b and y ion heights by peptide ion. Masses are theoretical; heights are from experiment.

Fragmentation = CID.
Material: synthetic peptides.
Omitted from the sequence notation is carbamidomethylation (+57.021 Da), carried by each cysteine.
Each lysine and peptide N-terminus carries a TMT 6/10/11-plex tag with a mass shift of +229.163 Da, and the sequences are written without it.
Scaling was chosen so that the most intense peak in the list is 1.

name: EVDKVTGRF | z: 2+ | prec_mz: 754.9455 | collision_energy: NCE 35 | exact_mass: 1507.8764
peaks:
[322.187, 0.010] (y2)
[359.213, 0.130] (b1)
[379.209, 0.020] (y3)
[458.281, 0.080] (b2)
[465.787, 0.030] (b4++)
[468.795, 0.330] (y6++)
[480.257, 0.050] (y4)
[515.321, 0.040] (b5++)
[526.309, 0.020] (y7++)
[565.845, 0.050] (b6++)
[573.308, 1.000] (b3)
[575.843, 0.180] (y8++)
[579.325, 0.060] (y5)
[594.355, 0.070] (b7++)
[672.406, 0.840] (b8++)
[930.566, 0.050] (b4)
[936.583, 0.780] (y6)
[1029.635, 0.040] (b5)
[1051.610, 0.060] (y7)
[1130.682, 0.020] (b6)
[1150.678, 0.080] (y8)
[1187.704, 0.030] (b7)
END

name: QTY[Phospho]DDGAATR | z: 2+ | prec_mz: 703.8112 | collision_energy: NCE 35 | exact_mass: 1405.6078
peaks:
[276.167, 0.040] (y2)
[347.204, 0.050] (y3)
[358.229, 0.140] (b1)
[418.241, 0.100] (y4)
[459.276, 0.060] (b2)
[474.677, 0.280] (y8++)
[475.262, 0.930] (y5)
[525.200, 0.050] (y9++)
[590.289, 0.370] (y6)
[817.333, 0.410] (b4)
[932.360, 1.000] (b5)
[948.346, 0.040] (y8)
[989.381, 0.080] (b6)
[1049.394, 0.120] (y9)
[1060.419, 0.110] (b7)
[1131.456, 0.090] (b8)
[1232.503, 0.180] (b9)
END

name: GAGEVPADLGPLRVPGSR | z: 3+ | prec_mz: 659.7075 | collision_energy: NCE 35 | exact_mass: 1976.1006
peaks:
[416.225, 0.040] (y4)
[469.780, 0.010] (y9++)
[515.294, 0.030] (y5)
[526.322, 1.000] (y10++)
[544.293, 0.080] (b4)
[583.836, 0.010] (y11++)
[643.361, 0.160] (b5)
[667.881, 0.010] (y13++)
[717.415, 0.030] (y14++)
[731.914, 0.020] (b13++)
[781.449, 0.020] (b14++)
[781.936, 0.020] (y15++)
[810.447, 0.030] (y16++)
[811.451, 0.010] (b7)
[845.965, 0.010] (y17++)
[902.002, 0.040] (b17++)
[926.478, 0.320] (b8)
[1051.637, 0.010] (y10)
END

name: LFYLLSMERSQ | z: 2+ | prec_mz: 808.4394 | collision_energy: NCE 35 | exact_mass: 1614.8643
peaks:
[234.108, 0.010] (y2)
[343.254, 0.470] (b1)
[390.210, 0.190] (y3)
[425.708, 0.010] (y7++)
[490.323, 0.540] (b2)
[519.252, 0.070] (y4)
[650.293, 0.160] (y5)
[653.386, 0.740] (b3)
[691.889, 0.650] (b9++)
[735.405, 0.440] (b10++)
[737.325, 0.630] (y6)
[766.470, 0.790] (b4)
[850.409, 0.590] (y7)
[879.554, 0.740] (b5)
[963.493, 0.580] (y8)
[966.586, 0.360] (b6)
[1097.627, 0.070] (b7)
[1126.556, 0.670] (y9)
[1226.669, 0.340] (b8)
[1273.625, 1.000] (y10)
[1382.770, 0.010] (b9)
[1469.802, 0.020] (b10)
END

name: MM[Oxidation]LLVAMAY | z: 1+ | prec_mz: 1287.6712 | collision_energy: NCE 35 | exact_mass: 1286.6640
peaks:
[361.211, 0.010] (b1)
[508.246, 0.050] (b2)
[621.330, 0.110] (b3)
[734.414, 0.340] (b4)
[833.483, 0.580] (b5)
[904.520, 0.760] (b6)
[1035.560, 0.770] (b7)
[1106.597, 1.000] (b8)
END

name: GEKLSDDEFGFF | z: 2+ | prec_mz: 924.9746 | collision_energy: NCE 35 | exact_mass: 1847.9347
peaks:
[416.234, 0.040] (b2)
[544.821, 0.490] (b6++)
[602.335, 0.930] (b7++)
[646.287, 0.020] (y5)
[666.856, 0.460] (b8++)
[717.361, 0.040] (y10++)
[740.390, 0.480] (b9++)
[761.314, 0.030] (y6)
[768.901, 1.000] (b10++)
[773.492, 0.070] (b3)
[781.882, 0.040] (y11++)
[842.435, 0.570] (b11++)
[886.576, 0.060] (b4)
[973.608, 0.020] (b5)
[1076.457, 0.010] (y9)
[1088.635, 0.080] (b6)
[1203.662, 0.080] (b7)
[1332.705, 0.020] (b8)
[1433.715, 0.030] (y10)
[1479.773, 0.010] (b9)
[1536.795, 0.030] (b10)
END

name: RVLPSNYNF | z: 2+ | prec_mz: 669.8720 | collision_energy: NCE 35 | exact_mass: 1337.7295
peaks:
[280.129, 0.020] (y2)
[386.271, 0.030] (b1)
[391.758, 0.010] (b5++)
[448.779, 0.100] (b6++)
[485.340, 0.030] (b2)
[530.311, 0.090] (b7++)
[557.235, 0.010] (y4)
[587.333, 1.000] (b8++)
[598.424, 0.180] (b3)
[644.267, 0.010] (y5)
[741.320, 0.090] (y6)
[782.509, 0.010] (b5)
[854.404, 0.020] (y7)
[896.552, 0.060] (b6)
[1059.615, 0.060] (b7)
[1173.658, 0.010] (b8)
END

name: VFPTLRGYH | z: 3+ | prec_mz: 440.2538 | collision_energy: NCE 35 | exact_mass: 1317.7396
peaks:
[156.077, 0.130] (y1)
[188.584, 0.010] (y3++)
[323.177, 0.010] (y5++)
[329.239, 0.050] (b1)
[373.701, 0.020] (y6++)
[376.162, 0.040] (y3)
[422.227, 0.070] (y7++)
[472.300, 0.050] (b6++)
[476.307, 0.120] (b2)
[495.761, 0.040] (y8++)
[500.811, 0.080] (b7++)
[532.263, 0.030] (y4)
[573.360, 0.050] (b3)
[582.342, 1.000] (b8++)
[645.347, 0.040] (y5)
[674.407, 0.020] (b4)
[746.394, 0.040] (y6)
[843.447, 0.010] (y7)
END

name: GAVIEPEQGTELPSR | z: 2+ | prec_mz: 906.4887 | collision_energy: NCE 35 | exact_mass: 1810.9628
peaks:
[287.192, 0.080] (b1)
[358.229, 0.270] (b2)
[359.204, 0.090] (y3)
[457.297, 0.450] (b3)
[472.288, 0.230] (y4)
[570.381, 0.370] (b4)
[601.330, 0.020] (y5)
[699.424, 0.800] (b5)
[702.378, 0.020] (y6)
[759.400, 0.080] (y7)
[796.477, 0.020] (b6)
[887.458, 0.170] (y8)
[925.519, 0.130] (b7)
[1016.501, 0.020] (y9)
[1053.578, 0.060] (b8)
[1110.599, 0.020] (b9)
[1113.553, 1.000] (y10)
[1211.647, 0.020] (b10)
[1242.596, 0.280] (y11)
[1340.690, 0.170] (b11)
[1355.680, 0.280] (y12)
[1453.774, 0.120] (b12)
[1454.749, 0.160] (y13)
[1525.786, 0.040] (y14)
[1637.858, 0.030] (b14)
END

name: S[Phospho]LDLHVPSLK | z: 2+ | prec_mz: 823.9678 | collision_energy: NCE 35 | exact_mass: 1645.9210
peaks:
[376.276, 0.750] (y1)
[397.169, 0.030] (b1)
[455.290, 0.020] (y6++)
[487.749, 0.010] (b6++)
[489.360, 0.330] (y2)
[511.832, 0.010] (y7++)
[536.276, 0.010] (b7++)
[569.345, 0.030] (y8++)
[576.392, 0.030] (y3)
[579.792, 0.040] (b8++)
[625.280, 0.220] (b3)
[636.334, 0.240] (b9++)
[673.445, 1.000] (y4)
[738.364, 0.670] (b4)
[772.513, 0.200] (y5)
[875.423, 0.120] (b5)
[909.572, 0.120] (y6)
[974.491, 0.460] (b6)
[1022.656, 0.300] (y7)
[1137.683, 0.020] (y8)
[1158.576, 0.420] (b8)
[1250.767, 0.040] (y9)
[1271.660, 0.380] (b9)
END

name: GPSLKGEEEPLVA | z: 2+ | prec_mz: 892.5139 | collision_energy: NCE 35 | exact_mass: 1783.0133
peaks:
[399.260, 0.020] (y4)
[471.276, 0.030] (b3)
[499.824, 0.010] (b6++)
[564.345, 0.080] (b7++)
[584.361, 0.010] (b4)
[628.866, 0.180] (b8++)
[693.387, 0.620] (b9++)
[741.914, 0.230] (b10++)
[798.456, 0.610] (b11++)
[847.990, 1.000] (b12++)
[941.618, 0.030] (b5)
[1127.682, 0.020] (b7)
[1200.667, 0.020] (y9)
[1256.725, 0.030] (b8)
[1385.768, 0.100] (b9)
END

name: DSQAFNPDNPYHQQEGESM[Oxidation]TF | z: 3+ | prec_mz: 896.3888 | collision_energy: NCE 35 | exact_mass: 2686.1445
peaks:
[267.134, 0.010] (y2)
[345.197, 0.030] (b1)
[501.201, 0.050] (y4)
[560.288, 0.030] (b3)
[631.325, 0.050] (b4)
[687.265, 0.050] (y6)
[735.304, 0.040] (y12++)
[778.393, 0.100] (b5)
[792.325, 0.050] (y13++)
[808.371, 0.140] (b12++)
[816.308, 0.080] (y7)
[849.839, 0.160] (y14++)
[872.400, 0.070] (b13++)
[936.429, 0.210] (b14++)
[944.367, 0.010] (y8)
[955.386, 0.040] (y16++)
[989.489, 0.150] (b7)
[1000.950, 0.350] (b15++)
[1028.921, 0.010] (y17++)
[1029.461, 0.070] (b16++)
[1064.439, 0.010] (y18++)
[1072.425, 0.050] (y9)
[1093.982, 1.000] (b17++)
[1104.516, 0.050] (b8)
[1128.469, 0.050] (y19++)
[1137.499, 0.200] (b18++)
[1171.985, 0.040] (y20++)
[1211.016, 0.260] (b19++)
[1218.559, 0.050] (b9)
[1261.540, 0.020] (b20++)
[1469.600, 0.020] (y12)
END

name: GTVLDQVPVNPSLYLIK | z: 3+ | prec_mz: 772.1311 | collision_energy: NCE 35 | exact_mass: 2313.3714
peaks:
[376.276, 0.570] (y1)
[487.308, 0.040] (b3)
[489.360, 0.670] (y2)
[531.842, 0.130] (y7++)
[588.863, 0.020] (y8++)
[600.392, 0.070] (b4)
[602.444, 0.260] (y3)
[638.397, 0.030] (y9++)
[686.924, 0.810] (y10++)
[715.419, 0.080] (b5)
[736.458, 0.080] (y11++)
[765.507, 0.200] (y4)
[800.487, 0.020] (y12++)
[843.477, 0.170] (b6)
[858.001, 0.140] (y13++)
[878.591, 0.050] (y5)
[914.543, 0.180] (y14++)
[942.546, 1.000] (b7)
[965.623, 0.020] (y6)
[1039.599, 0.010] (b8)
[1062.676, 0.140] (y7)
[1138.667, 0.140] (b9)
[1176.719, 0.030] (y8)
[1252.710, 0.200] (b10)
[1372.840, 0.090] (y10)
END

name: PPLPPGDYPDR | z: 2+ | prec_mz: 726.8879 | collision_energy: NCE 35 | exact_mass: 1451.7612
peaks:
[290.146, 0.010] (y2)
[327.223, 0.020] (b1)
[387.199, 0.020] (y3)
[515.254, 0.010] (y9++)
[537.360, 0.250] (b3)
[550.262, 1.000] (y4)
[634.413, 0.020] (b4)
[665.289, 0.010] (y5)
[788.487, 0.010] (b6)
[819.363, 0.020] (y7)
[903.514, 1.000] (b7)
[916.416, 0.180] (y8)
[1029.500, 0.010] (y9)
[1066.577, 0.070] (b8)
[1126.553, 0.110] (y10)
[1278.657, 0.120] (b10)
END